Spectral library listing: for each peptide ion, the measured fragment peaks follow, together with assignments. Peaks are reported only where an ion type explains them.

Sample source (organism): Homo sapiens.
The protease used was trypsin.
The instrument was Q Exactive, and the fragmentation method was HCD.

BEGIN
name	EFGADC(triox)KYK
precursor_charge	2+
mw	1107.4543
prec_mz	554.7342
m/z,RA,ion
84.045,12.3,Imm-E-H2O
84.081,71.0,Imm-K-NH3
101.072,19.8,internal GA-CO
102.056,11.0,a1+
120.081,77.9,Imm-F
129.066,18.4,internal GA
129.102,100.0,y1-H2O+
130.086,57.5,y1-NH3+
136.076,16.4,Imm-Y
147.113,82.5,y1+
205.098,2.9,internal FG
244.093,14.5,internal GAD
249.123,53.9,a2+
259.107,38.1,b2-H2O+
280.096,15.1,internal C(triox)K
292.166,8.1,y2-H2O+
310.176,60.4,y2+
316.130,10.0,b3-H2O+
388.171,3.0,y6++
395.123,13.5,internal DC(triox)K
438.270,16.2,y3+
466.160,3.8,internal ADC(triox)K
502.189,3.0,b5-H2O+
589.264,5.0,y4+
704.290,11.6,y5+
832.352,8.2,y7+
END
Est. probability: 90%